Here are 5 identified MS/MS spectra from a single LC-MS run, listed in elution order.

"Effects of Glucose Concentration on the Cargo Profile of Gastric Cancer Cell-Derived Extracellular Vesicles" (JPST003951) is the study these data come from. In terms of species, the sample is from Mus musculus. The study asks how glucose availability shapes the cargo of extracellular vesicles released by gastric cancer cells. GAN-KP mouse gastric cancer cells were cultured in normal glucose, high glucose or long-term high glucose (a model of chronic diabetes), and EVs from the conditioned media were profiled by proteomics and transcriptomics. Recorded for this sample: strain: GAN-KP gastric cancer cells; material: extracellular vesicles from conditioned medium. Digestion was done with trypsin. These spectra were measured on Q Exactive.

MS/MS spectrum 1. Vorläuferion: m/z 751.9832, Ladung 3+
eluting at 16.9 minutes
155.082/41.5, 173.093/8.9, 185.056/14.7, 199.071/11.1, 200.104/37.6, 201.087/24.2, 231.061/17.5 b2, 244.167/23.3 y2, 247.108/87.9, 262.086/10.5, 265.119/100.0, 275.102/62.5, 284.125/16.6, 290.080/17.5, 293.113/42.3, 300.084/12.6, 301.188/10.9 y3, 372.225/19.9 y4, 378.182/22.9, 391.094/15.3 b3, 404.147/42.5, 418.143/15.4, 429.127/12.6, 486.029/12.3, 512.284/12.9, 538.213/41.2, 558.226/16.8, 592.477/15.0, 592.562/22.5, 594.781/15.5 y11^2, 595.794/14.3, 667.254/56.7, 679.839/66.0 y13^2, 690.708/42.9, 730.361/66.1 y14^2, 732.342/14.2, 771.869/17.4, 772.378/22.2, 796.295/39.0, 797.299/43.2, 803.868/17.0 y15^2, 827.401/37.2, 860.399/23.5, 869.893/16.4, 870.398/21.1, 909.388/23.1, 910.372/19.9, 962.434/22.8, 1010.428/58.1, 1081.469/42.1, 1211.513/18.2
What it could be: {"DDC(+57.02)EQM(+15.99)TGLC(+57.02)SC(+57.02)RPGVAGPK": 0.90}
Formula: C87H144N28O34S4
Mass error: -0.2 ppm
Intensity explained: 17%
Backbone bonds with an ion: 9 of 19
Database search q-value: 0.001
Measured neutral mass: 2252.928 Da
Order not shown by the fragments: E4-Q5, G8-L9, C10-V16, P19-K20

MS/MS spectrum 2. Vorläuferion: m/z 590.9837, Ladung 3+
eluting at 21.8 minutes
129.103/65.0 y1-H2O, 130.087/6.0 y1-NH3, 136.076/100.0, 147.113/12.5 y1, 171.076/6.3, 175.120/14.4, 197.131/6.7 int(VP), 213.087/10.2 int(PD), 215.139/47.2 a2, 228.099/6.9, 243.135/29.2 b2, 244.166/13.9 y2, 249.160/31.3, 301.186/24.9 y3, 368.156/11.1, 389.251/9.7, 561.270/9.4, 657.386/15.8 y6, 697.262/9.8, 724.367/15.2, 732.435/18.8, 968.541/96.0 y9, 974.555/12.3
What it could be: {"IEGEM(+15.99)KVPDVDIKGPK": 0.90}
Formula: C77H131N19O26S
Mass error: +3.3 ppm
Intensity explained: 57%
Backbone bonds with an ion: 6 of 15
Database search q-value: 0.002
Measured neutral mass: 1769.929 Da
Order not shown by the fragments: I1-E2, G3-V7, P8-V10, D11-K13

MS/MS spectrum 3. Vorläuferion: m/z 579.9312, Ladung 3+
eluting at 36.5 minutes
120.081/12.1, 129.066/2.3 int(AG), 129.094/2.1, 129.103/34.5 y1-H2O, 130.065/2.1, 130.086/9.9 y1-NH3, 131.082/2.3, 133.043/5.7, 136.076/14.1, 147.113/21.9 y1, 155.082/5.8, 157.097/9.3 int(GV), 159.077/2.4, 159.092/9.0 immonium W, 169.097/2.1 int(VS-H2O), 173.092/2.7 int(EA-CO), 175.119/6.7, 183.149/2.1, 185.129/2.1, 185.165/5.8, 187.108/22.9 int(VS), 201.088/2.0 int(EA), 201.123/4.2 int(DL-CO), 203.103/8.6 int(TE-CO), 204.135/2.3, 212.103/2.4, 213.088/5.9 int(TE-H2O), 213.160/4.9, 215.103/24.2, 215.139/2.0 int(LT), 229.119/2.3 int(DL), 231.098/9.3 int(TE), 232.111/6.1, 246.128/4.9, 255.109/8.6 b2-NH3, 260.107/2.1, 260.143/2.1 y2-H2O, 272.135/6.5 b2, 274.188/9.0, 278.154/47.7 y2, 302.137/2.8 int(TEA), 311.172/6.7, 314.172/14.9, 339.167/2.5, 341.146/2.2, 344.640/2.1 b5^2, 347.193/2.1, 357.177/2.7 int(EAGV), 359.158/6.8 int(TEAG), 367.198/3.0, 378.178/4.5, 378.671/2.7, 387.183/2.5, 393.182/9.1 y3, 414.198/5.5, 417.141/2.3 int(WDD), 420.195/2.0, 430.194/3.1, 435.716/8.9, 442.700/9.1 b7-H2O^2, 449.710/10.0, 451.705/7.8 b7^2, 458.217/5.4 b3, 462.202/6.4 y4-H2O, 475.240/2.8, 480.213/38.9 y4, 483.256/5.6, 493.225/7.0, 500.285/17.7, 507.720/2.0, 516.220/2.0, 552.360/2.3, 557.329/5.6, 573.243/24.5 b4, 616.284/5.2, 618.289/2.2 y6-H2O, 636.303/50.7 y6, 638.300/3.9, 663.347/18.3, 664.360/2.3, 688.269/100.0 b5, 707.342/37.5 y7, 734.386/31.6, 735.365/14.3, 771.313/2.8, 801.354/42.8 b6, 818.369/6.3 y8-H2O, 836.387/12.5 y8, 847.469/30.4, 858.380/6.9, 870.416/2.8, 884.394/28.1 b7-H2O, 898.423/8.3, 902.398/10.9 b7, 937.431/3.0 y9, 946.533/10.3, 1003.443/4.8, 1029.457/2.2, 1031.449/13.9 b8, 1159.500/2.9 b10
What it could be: {"DRWDDLTEAGVSDMK": 0.99}
Formula: C72H112N20O28S
Mass error: +2.4 ppm
Intensity explained: 63%
Backbone bonds with an ion: 13 of 14
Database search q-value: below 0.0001
Measured neutral mass: 1736.772 Da
Order not shown by the fragments: D1-R2

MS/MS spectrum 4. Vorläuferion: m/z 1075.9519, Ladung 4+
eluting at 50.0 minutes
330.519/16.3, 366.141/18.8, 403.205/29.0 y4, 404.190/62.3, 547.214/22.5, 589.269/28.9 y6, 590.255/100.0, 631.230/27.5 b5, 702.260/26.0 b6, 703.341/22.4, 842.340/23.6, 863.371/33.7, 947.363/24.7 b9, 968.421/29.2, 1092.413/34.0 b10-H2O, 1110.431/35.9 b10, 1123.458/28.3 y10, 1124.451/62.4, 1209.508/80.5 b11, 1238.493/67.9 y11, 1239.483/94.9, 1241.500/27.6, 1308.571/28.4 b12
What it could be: {"C(+57.02)FDHAAGTSYVVGETWEKPYQGWM(+15.99)M(+15.99)VDC(+57.02)TC(+57.02)LGEGNGR": 0.90}
Formula: C183H266N50O61S5
Mass error: -1.6 ppm
Intensity explained: 44%
Backbone bonds with an ion: 10 of 36
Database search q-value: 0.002
Measured neutral mass: 4299.778 Da
Order not shown by the fragments: C1-A5, G7-S9, G13-V26, C28-L31, G32-E33, G34-R37

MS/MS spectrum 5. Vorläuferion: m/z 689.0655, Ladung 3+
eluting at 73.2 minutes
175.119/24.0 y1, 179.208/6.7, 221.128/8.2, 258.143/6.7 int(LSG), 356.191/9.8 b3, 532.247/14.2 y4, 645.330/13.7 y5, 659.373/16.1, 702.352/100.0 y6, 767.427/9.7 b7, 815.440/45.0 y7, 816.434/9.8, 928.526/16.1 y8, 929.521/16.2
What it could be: {"LNQLAINLSGIILGINQDR": 0.90}
Formula: C90H157N27O28
Mass error: +2.7 ppm
Intensity explained: 81%
Backbone bonds with an ion: 8 of 18
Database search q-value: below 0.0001
Measured neutral mass: 2064.175 Da
Order not shown by the fragments: L1-Q3, L4-N7, L8-I11, N16-D18